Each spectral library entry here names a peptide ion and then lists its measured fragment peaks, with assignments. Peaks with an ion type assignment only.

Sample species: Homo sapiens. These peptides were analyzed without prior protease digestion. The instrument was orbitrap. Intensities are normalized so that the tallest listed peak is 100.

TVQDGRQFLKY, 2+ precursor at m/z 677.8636
101.072 20 immonium Q
112.088 7 immonium R-NH3
120.081 12 immonium F
136.076 22 immonium Y
173.129 100 a(2)
182.081 12 y(1)
201.124 25 b(2)
293.149 8 y(2)-NH3
310.177 37 y(2)
785.396 8 b(7)
904.462 18 a(8)
911.509 13 y(7)
932.457 35 b(8)
1017.547 43 a(9)
1026.537 30 y(8)
1045.544 82 b(9)
1137.576 9 y(9)-NH3
1154.600 56 y(9)
1173.641 3 b(10)
Certainty: confident

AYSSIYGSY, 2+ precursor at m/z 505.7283
86.097 14 immonium L/I
136.076 100 immonium Y
145.061 5 int GS
173.129 2 int SI-CO
182.082 76 y(1)
201.123 1 int SI
207.113 48 a(2)
221.092 8 int YG
235.108 18 b(2)
249.160 3 int IY-CO
251.103 16 y(2)-H2O
269.114 23 y(2)
270.145 12 int SSI-H2O
277.154 1 int IY
288.157 8 int SSI
304.130 3 b(3)-H2O
308.125 18 y(3)-H2O
322.138 4 b(3)
326.135 4 y(3)
391.163 8 b(4)-H2O
409.172 1 b(4)
471.190 8 y(4)-H2O
489.198 3 y(4)
494.262 1 a(5)
522.254 1 b(5)
Certainty: confident

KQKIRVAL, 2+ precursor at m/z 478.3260
72.081 30 immonium V
84.045 12 immonium Q-NH3
84.082 100 immonium K-NH3
86.097 29 immonium L/I
101.072 14 immonium Q
101.108 9 a(1)
112.087 2 immonium R-NH3
132.102 4 y(1)
239.151 14 b(2)-H2O
240.134 17 b(2)-NH3
257.161 7 b(2)
404.264 1 b(7)-NH3(2+)
405.764 1 y(7)-NH3(2+)
458.311 8 y(4)
469.814 11 prec-NH3(2+)
571.395 25 y(5)
699.489 86 y(6)
810.524 9 y(7)-NH3
824.547 8 b(7)
827.547 75 y(7)
955.641 58 prec
Certainty: probable

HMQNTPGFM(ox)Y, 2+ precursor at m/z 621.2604
87.056 5 immonium N
101.072 8 immonium Q
104.054 8 immonium M
110.072 53 immonium H
120.081 100 immonium F
136.076 98 immonium Y
155.082 12 int PG
182.082 54 y(1)
216.099 8 int NT
241.112 4 a(2)
265.119 30 y(2)-CH4SO
269.108 29 b(2)
295.111 5 int FM(ox)
302.151 13 int PGF
329.117 32 y(2)
379.155 14 b(3)-H2O
397.165 5 b(3)
403.201 6 int TPGF
412.187 5 y(3)-CH4SO
449.185 17 int PGFM(ox)
511.208 13 b(4)
566.264 16 y(5)-CH4SO
594.247 26 b(5)-H2O
612.255 39 b(5)
630.262 27 y(5)
748.316 4 b(7)-H2O
749.305 4 b(7)-NH3
766.333 35 b(7)
885.403 10 a(8)
895.379 9 b(8)-H2O
913.393 23 b(8)
Certainty: confident

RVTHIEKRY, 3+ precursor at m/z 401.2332
84.081 19 immonium K-NH3
86.096 18 immonium L/I
110.072 64 immonium H
112.087 5 immonium R-NH3
136.076 59 immonium Y
182.081 14 y(1)
338.183 7 y(2)
339.216 5 b(3)-H2O
357.227 20 b(3)
414.246 4 int EKR
466.281 88 y(3)
477.257 4 b(4)-NH3
494.284 100 b(4)
577.311 5 y(4)-H2O
578.301 5 y(4)-NH3
595.320 81 y(4)
708.405 48 y(5)
Certainty: confident

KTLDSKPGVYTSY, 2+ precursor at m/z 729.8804
101.107 12 a(1)
136.076 57 immonium Y
155.082 11 int PG
161.092 11 int TS-CO
171.076 5 int TS-H2O
182.082 37 y(1)
189.087 24 int TS
212.140 9 b(2)-H2O
226.155 4 int KP
230.150 22 b(2)
237.125 13 int YT-CO
254.150 24 int PGV
265.118 11 int YT
269.114 59 y(2)
343.234 6 b(3)
352.146 5 y(3)-H2O
370.162 7 y(3)
417.213 22 int PGVY
458.261 30 b(4)
518.264 6 int PGVYT
527.285 5 b(5)-H2O
533.224 6 y(4)
545.299 14 b(5)
673.391 43 b(6)
768.361 10 y(7)-H2O
786.367 100 y(7)
914.468 8 y(8)
926.536 23 b(9)
1001.496 55 y(9)
1089.589 20 b(10)
1116.525 37 y(10)
1190.661 5 b(11)
1212.588 5 y(11)-NH3
1229.613 50 y(11)
1312.659 8 y(12)-H2O
1330.658 47 y(12)
1458.757 56 prec
Certainty: confident